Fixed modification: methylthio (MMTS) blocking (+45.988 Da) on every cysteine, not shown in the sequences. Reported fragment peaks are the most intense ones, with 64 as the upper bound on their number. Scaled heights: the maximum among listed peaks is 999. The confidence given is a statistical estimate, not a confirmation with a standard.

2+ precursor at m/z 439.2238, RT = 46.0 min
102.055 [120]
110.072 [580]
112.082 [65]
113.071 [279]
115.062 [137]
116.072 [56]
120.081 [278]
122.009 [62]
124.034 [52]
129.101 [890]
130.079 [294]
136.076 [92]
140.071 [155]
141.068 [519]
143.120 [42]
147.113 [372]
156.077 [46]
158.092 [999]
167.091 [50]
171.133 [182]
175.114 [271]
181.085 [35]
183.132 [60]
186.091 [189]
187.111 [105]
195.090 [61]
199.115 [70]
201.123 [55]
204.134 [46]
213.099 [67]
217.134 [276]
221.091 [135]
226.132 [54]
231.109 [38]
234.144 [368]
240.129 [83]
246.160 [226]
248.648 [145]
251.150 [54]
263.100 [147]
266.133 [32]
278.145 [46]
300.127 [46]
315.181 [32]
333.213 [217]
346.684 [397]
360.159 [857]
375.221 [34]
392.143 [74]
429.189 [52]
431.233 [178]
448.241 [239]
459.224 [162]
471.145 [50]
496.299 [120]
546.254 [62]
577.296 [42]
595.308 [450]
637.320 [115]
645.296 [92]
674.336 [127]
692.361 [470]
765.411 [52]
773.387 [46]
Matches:
* NAPFDVSK (99%)
Chemical formula: C39H60N10O13
Mass error: -1.2 ppm
Share of listed intensity explained: 42%
Cleavages seen: 6 of 7
Observed mass: 876.433 Da
Explained peaks:
mz,ion
120.081,imm. F
129.101,y_1-H2O
147.113,y_1
158.092,a_2
234.144,y_2
333.213,y_3
346.684,y_6^2
448.241,y_4
459.224,int(PFDV)
546.254,int(PFDVS)
577.296,y_5-H2O
595.308,y_5
692.361,y_6

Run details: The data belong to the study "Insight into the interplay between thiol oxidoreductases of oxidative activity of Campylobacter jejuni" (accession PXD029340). Species: Campylobacter jejuni subsp. jejuni 81116. The study characterises the oxidative Dsb disulfide-bond system of Campylobacter jejuni, combining structural and biochemical work on two monomeric DsbA proteins. Comparative proteomics of periplasmic extracts compared wild-type cells with a double mutant lacking DsbA1 and C8J_1298, with three biological replicates each, to identify Dsb substrates. Cleaved with trypsin. Instrument used: Q Exactive.